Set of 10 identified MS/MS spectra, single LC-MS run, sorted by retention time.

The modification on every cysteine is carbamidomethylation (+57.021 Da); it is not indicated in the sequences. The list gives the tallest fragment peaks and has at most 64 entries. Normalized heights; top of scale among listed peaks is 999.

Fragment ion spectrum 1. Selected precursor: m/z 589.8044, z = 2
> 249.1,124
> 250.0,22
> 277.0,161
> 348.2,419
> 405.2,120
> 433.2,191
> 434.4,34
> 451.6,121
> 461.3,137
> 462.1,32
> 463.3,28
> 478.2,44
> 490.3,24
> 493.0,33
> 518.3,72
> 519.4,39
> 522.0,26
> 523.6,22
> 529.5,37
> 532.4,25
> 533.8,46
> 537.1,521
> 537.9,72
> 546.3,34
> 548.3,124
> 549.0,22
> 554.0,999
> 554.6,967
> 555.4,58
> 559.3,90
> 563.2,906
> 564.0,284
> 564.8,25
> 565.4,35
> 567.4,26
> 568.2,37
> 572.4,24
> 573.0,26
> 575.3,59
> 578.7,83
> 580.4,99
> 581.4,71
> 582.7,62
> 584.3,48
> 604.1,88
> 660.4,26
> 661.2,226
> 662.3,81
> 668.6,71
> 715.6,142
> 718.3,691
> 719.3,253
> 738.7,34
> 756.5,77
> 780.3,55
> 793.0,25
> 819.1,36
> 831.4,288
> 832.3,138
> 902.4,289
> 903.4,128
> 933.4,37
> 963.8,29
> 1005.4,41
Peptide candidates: {"IYAIGGPCTAR": 0.99}
Explained intensity: 37%; Cleavages seen: 6 of 10; Measured neutral mass: 1177.594 Da
Matched peaks: a2 = 249.1 | b2 = 277.0 | b3 = 348.2 | a4 = 433.2 | y9++ = 451.6 | b4 = 461.3 | b4 13C = 462.1 | b5 = 518.3 | b6 = 575.3 | y5 = 604.1 | y6 = 661.2 | y6 13C = 662.3 | y7 = 718.3 | y7 13C = 719.3 | y8 = 831.4 | y9 = 902.4 | y9 13C = 903.4 | b9 = 933.4

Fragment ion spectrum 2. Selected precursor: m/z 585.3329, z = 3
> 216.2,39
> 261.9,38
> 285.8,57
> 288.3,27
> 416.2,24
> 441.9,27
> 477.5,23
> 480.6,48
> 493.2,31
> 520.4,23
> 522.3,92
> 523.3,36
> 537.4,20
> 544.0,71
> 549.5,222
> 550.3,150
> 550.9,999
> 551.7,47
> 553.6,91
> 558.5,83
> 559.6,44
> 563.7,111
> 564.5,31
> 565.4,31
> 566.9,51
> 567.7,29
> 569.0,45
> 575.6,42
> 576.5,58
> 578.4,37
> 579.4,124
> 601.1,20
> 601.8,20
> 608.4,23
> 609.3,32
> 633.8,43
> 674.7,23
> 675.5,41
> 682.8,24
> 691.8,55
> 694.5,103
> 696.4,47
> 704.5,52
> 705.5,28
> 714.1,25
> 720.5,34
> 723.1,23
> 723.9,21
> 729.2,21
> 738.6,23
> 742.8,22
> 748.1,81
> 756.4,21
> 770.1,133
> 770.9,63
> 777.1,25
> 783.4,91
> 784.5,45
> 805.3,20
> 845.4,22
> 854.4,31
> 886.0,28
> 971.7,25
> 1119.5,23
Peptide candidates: {"SKLDLTLTVSSSPHIR": 0.90}
Explained intensity: 18%; Cleavages seen: 7 of 15; Measured neutral mass: 1752.977 Da
Matched peaks: b2 = 216.2 | y2 = 288.3 | y8++ = 441.9 | y4 = 522.3 | y4 13C = 523.3 | p-H2O+++ = 579.4 | y5 = 609.3 | y6 = 696.4 | y14++ = 770.1 | y7 = 783.4 | y7 13C = 784.5 | b9 = 971.7

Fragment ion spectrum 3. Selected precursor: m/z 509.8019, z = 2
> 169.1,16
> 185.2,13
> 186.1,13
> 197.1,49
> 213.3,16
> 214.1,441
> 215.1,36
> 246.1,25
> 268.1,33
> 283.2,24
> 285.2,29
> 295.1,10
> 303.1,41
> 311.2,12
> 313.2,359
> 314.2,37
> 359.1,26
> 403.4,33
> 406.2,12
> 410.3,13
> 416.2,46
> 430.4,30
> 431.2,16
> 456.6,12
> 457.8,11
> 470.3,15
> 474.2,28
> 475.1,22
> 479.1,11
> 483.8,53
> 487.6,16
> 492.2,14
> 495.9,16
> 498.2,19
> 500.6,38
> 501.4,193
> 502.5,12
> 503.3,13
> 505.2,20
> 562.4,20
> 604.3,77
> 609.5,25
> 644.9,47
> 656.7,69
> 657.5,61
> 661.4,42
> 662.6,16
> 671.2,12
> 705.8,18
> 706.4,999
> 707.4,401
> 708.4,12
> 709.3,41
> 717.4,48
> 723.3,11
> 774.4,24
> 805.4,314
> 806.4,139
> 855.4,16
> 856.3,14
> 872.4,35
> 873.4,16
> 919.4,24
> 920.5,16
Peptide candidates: {"VNVPSYLVK": 0.99}
Explained intensity: 68%; Cleavages seen: 7 of 8; Measured neutral mass: 1017.589 Da
Matched peaks: b2-NH3 = 197.1 | b2 = 214.1 | y2 = 246.1 | a3 = 285.2 | b3 = 313.2 | y3 = 359.1 | y7++ = 403.4 | y4-NH3 = 505.2 | y5 = 609.5 | y6 = 706.4 | y6 13C = 707.4 | y7 = 805.4 | y7 13C = 806.4 | b8 = 872.4 | b8 13C = 873.4 | y8 = 919.4 | y8 13C = 920.5

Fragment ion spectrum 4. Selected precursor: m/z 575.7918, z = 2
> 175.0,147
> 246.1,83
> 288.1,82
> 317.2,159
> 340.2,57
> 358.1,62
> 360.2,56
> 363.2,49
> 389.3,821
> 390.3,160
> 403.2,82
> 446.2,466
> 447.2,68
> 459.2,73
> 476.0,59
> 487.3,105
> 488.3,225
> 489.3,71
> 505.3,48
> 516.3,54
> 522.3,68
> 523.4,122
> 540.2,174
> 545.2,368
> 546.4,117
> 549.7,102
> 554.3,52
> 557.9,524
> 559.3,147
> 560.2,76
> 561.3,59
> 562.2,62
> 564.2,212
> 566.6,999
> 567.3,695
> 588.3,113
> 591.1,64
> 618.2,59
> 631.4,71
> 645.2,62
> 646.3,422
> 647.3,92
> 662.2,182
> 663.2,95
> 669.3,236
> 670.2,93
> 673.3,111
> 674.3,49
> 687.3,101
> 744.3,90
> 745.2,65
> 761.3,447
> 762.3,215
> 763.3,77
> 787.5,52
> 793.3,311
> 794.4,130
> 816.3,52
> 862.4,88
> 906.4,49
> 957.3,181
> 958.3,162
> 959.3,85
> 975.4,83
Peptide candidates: {"EDIFTVEAAR": 0.99}
Explained intensity: 37%; Cleavages seen: 8 of 9; Measured neutral mass: 1149.569 Da
Matched peaks: y1 = 175.0 | y2 = 246.1 | y3 = 317.2 | b3-H2O = 340.2 | b3 = 358.1 | y4 = 446.2 | y4 13C = 447.2 | b4-H2O = 487.3 | b4 = 505.3 | y5 = 545.2 | y5 13C = 546.4 | p-H2O++ = 566.6 | b5-H2O = 588.3 | y6 = 646.3 | y6 13C = 647.3 | b6-H2O = 687.3 | y7 = 793.3 | y7 13C = 794.4 | b7-H2O = 816.3 | y8 = 906.4

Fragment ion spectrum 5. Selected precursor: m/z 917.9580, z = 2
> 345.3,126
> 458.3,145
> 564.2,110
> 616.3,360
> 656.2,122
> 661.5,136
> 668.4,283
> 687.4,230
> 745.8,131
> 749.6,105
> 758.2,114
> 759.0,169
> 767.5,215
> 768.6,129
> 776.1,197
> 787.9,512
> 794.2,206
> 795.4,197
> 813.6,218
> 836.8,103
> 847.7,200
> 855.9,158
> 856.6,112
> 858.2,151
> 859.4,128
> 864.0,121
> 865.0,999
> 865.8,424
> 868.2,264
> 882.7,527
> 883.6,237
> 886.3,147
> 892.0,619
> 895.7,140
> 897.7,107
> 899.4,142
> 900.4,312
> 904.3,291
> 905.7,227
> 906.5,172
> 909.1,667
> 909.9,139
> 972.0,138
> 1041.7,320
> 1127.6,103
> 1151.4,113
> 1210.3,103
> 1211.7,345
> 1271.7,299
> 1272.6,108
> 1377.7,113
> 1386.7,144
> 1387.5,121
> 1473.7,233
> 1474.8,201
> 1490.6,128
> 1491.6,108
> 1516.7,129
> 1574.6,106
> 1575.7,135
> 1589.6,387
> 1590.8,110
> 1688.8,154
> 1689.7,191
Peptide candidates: {"IFTSDDDQPEASALVVK": 0.99}
Explained intensity: 38%; Cleavages seen: 11 of 16; Measured neutral mass: 1833.901 Da
Matched peaks: y3 = 345.3 | y4 = 458.3 | b5 = 564.2 | y6 = 616.3 | y7 = 687.4 | y15++ = 787.9 | b7 = 794.2 | b8-H2O = 904.3 | p-H2O++ = 909.1 | y10 = 1041.7 | y12 = 1271.7 | y12 13C = 1272.6 | b13 = 1377.7 | y13 = 1386.7 | y13 13C = 1387.5 | y14 = 1473.7 | y14 13C = 1474.8 | b14 = 1490.6 | b14 13C = 1491.6 | y15 = 1574.6 | b15 = 1589.6 | b16 = 1688.8 | b16 13C = 1689.7

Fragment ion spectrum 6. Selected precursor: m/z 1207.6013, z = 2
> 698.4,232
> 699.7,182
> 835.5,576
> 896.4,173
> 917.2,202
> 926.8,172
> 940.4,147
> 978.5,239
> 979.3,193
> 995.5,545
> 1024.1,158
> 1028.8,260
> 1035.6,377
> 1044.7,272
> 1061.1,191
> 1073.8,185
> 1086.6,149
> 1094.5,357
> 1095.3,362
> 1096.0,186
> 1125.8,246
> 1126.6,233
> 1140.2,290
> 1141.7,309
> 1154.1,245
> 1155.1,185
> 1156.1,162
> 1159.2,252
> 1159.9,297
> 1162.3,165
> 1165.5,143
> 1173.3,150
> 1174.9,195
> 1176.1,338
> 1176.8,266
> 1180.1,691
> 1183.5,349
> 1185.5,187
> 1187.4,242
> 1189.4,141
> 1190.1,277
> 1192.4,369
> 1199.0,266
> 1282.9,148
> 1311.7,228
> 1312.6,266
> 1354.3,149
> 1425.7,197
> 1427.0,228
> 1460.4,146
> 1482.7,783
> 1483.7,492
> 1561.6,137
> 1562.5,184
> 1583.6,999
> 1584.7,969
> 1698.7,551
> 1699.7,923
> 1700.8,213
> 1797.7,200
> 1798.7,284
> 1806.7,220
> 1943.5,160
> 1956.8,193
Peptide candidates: {"LLTMGTVDTGGGGCVCPEHVLLK": 0.90}
Explained intensity: 35%; Cleavages seen: 9 of 22; Measured neutral mass: 2413.188 Da
Matched peaks: b7-H2O = 698.4 | y7 = 835.5 | y8-NH3 or y19++ = 978.5 | y8 = 995.5 | y9 = 1094.5 | y11 = 1311.7 | y13 = 1425.7 | y14 = 1482.7 | y14 13C = 1483.7 | b16-H2O = 1561.6 | y15 = 1583.6 | y15 13C = 1584.7 | y16 = 1698.7 | y17 = 1797.7

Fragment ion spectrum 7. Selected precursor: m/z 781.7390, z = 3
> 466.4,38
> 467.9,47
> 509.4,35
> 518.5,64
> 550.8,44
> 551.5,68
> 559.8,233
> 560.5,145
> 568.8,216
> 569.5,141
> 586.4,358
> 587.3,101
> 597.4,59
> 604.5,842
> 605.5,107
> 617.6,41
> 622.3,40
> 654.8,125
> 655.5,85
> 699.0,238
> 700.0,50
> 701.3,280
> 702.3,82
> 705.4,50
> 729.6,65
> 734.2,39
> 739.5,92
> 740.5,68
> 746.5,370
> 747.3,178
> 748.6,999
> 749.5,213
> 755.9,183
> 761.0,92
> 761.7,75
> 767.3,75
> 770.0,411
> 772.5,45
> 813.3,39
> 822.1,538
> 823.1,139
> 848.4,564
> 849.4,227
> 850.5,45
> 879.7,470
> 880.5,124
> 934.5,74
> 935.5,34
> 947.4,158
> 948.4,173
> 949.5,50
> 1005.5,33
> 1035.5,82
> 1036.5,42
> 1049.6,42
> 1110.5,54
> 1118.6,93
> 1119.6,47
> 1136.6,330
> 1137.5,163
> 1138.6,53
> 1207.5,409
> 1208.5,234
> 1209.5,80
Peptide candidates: {"KAHELELLTTPYVFDPDQAR": 0.99}
Explained intensity: 68%; Cleavages seen: 9 of 19; Measured neutral mass: 2342.195 Da
Matched peaks: b8++ = 467.9 | b9++ = 518.5 | b10-H2O++ = 559.8 | b10++ = 568.8 | y5 = 586.4 | y5 13C = 587.3 | y10++ = 604.5 | b11++ = 617.6 | y11++ = 654.8 | b12++ = 699.0 | y6 = 701.3 | y6 13C = 702.3 | y12++ = 705.4 | b13-H2O++ = 739.5 | b13++ = 748.6 | b14++ = 822.1 | y7 = 848.4 | y7 13C = 849.4 | b15++ = 879.7 | b8 = 934.5 | b8 13C = 935.5 | y8 = 947.4 | b9 = 1035.5 | b9 13C = 1036.5 | b18++ = 1049.6 | y9 = 1110.5 | b10-H2O = 1118.6 | b10 = 1136.6 | b10 13C = 1137.5 | y10 = 1207.5 | y10 13C = 1208.5

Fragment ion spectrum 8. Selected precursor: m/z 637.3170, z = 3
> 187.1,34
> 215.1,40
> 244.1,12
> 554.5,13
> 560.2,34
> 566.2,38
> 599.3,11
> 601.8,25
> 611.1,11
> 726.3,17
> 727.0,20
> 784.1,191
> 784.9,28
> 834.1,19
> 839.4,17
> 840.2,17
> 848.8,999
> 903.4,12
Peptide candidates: {"DVEDCAIVLSAIAGHDPK": 0.90}
Explained intensity: 87%; Cleavages seen: 3 of 17; Measured neutral mass: 1908.929 Da
Matched peaks: a2 = 187.1 | b2 = 215.1 | y2 = 244.1 | y16+++ = 566.2 | y12-H2O++ = 601.8 | y15++ = 784.1 | y16++ = 848.8

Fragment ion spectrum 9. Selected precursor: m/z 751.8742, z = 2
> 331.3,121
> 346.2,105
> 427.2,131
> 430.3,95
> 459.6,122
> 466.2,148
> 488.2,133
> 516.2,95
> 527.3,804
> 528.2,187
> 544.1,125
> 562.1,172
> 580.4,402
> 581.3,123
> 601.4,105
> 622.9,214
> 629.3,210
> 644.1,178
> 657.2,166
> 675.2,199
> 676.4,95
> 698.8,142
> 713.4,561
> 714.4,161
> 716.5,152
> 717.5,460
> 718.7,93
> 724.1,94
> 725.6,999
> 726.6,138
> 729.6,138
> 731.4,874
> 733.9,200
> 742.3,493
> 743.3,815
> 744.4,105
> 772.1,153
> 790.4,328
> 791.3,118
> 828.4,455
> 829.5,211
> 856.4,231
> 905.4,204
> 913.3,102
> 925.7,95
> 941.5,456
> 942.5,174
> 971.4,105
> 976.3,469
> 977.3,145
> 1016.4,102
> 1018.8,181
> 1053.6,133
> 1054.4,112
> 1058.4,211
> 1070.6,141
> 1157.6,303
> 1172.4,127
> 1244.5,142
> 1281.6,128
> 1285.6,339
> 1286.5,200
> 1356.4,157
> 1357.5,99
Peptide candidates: {"SEESELDWPVLAK": 0.99}
Explained intensity: 42%; Cleavages seen: 10 of 12; Measured neutral mass: 1501.734 Da
Matched peaks: y3 = 331.3 | y4 = 430.3 | y5 = 527.3 | y5 13C = 528.2 | b5-H2O = 544.1 | b5 = 562.1 | y11++ = 644.1 | b6-H2O = 657.2 | b6 = 675.2 | b6 13C = 676.4 | y6 = 713.4 | y6 13C = 714.4 | b7 = 790.4 | b7 13C = 791.3 | y7 = 828.4 | y7 13C = 829.5 | y8 = 941.5 | y8 13C = 942.5 | b8 = 976.3 | b8 13C = 977.3 | y9 = 1070.6 | y10 = 1157.6 | b10 = 1172.4 | b11 = 1285.6 | b11 13C = 1286.5

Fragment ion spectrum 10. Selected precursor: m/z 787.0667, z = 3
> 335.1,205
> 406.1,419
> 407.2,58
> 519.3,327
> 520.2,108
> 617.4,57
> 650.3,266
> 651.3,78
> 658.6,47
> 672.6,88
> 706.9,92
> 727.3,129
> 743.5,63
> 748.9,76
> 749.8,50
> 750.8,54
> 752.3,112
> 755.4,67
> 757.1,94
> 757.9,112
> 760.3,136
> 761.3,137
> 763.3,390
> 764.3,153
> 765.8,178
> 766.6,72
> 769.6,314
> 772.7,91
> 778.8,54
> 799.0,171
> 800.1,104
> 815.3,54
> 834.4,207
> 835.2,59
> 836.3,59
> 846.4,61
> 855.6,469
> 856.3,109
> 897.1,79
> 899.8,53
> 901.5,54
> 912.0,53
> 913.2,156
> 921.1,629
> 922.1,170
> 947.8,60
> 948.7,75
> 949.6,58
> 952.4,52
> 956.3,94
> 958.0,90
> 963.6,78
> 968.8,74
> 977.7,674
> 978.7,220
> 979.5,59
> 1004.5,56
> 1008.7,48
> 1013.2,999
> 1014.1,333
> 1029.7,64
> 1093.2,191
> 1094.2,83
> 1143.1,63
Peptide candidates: {"KVIIDCDPGIDDALAIMLACR": 0.90}
Explained intensity: 55%; Cleavages seen: 8 of 20; Measured neutral mass: 2358.178 Da
Matched peaks: y2 = 335.1 | y3 = 406.1 | y3 13C = 407.2 | y4 = 519.3 | y4 13C = 520.2 | y5 = 650.3 | y5 13C = 651.3 | b13++ = 706.9 | y6 or b14++ = 763.3 | b15++ = 799.0 | y7 = 834.4 | y7 13C = 835.2 | b16-H2O++ = 846.4 | b16++ = 855.6 | b17-H2O++ = 912.0 | b17++ = 921.1 | b18++ = 977.7 | b19++ = 1013.2 | b20++ = 1093.2

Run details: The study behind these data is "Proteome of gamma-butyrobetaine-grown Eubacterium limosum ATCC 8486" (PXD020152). The sample analysed here came from Eubacterium limosum. Conditions of this sample: strain: ATCC 8486; genome: CP019962.1; material: cells; treatment: gamma-butyrobetaine as growth substrate; dose: 50 mM; medium: defined anaerobic low salt medium. Enzyme used for proteolysis: trypsin. MS/MS acquired on Orbitrap Fusion. Fragments were measured at unit resolution, so match them within 0.5 m/z.